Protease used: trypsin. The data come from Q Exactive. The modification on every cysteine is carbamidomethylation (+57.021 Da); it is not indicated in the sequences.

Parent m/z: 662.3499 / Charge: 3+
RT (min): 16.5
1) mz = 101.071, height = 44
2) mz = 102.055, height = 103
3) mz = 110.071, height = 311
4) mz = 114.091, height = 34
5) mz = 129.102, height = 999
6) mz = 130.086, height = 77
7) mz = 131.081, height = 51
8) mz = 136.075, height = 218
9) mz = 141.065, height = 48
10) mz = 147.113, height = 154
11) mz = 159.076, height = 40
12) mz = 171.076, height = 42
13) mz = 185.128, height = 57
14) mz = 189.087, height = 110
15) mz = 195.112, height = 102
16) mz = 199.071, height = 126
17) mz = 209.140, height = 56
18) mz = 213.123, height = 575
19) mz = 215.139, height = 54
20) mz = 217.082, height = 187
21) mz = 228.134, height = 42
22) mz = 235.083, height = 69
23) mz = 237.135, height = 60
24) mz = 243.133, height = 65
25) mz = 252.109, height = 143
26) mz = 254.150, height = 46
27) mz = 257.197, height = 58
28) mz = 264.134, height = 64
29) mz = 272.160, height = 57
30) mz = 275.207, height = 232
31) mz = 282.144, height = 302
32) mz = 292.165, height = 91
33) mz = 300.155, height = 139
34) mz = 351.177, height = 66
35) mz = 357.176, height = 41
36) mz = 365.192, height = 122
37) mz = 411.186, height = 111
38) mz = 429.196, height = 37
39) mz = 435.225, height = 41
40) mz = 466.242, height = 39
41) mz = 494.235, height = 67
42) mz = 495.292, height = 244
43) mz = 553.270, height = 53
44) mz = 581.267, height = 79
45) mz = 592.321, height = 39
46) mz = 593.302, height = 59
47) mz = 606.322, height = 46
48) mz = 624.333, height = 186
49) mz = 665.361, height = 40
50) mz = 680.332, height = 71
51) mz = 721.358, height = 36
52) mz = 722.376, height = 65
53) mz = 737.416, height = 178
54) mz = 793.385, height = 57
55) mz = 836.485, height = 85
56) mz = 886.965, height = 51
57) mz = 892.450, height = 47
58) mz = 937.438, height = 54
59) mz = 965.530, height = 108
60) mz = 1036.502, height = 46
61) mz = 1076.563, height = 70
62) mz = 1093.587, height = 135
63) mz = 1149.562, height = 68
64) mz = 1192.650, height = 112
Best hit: [+27.9949]-LASELNHVQEVLEGYKK 85%
Chemical formula: C88H141N23O29; Calculated monoisotopic mass: 1984.0266 Da; Error: +0.7 ppm; Share of listed intensity explained: 89%; Backbone bonds with an ion: 14 of 16; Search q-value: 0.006; Neutral mass: 1984.028 Da; Order not fixed by the main ion series: L1-A2, G14-Y15
Labelled peaks: y1-H2O = 129.102, b2 = 213.123, imm H = 110.071, b3-H2O = 282.144, y4 = 495.292, y2 = 275.207, imm Y = 136.075, int(SE) = 217.082, y5 = 624.333, y6 = 737.416, y1 = 147.113, int(NH) = 252.109, b3 = 300.155, y9 = 1093.587, int(SE-H2O) = 199.071, int(LNH) = 365.192, y10 = 1192.650, b4-H2O = 411.186, int(SE-CO) = 189.087, y8 = 965.530, imm E = 102.055, b2-H2O = 195.112, int(YK) = 292.165, y7 = 836.485, y1-NH3 = 130.086, y9-NH3 = 1076.563, int(ELNH) = 494.235, int(NHV) = 351.177, y12++ = 722.376, int(EL) = 243.133, int(HV) = 237.135, y2-H2O = 257.197, b7 = 793.385, a2 = 185.128, a3 = 272.160, int(HV-CO) = 209.140, int(EL-CO) = 215.139, int(AS-CO) = 131.081, y15++ = 886.965, int(AS-H2O) = 141.065, b8 = 892.450, y5-H2O = 606.322, imm Q = 101.071, int(LN) = 228.134, int(ELN) = 357.176, int(AS) = 159.076, y11++ = 665.361, b4 = 429.196, a1 = 114.091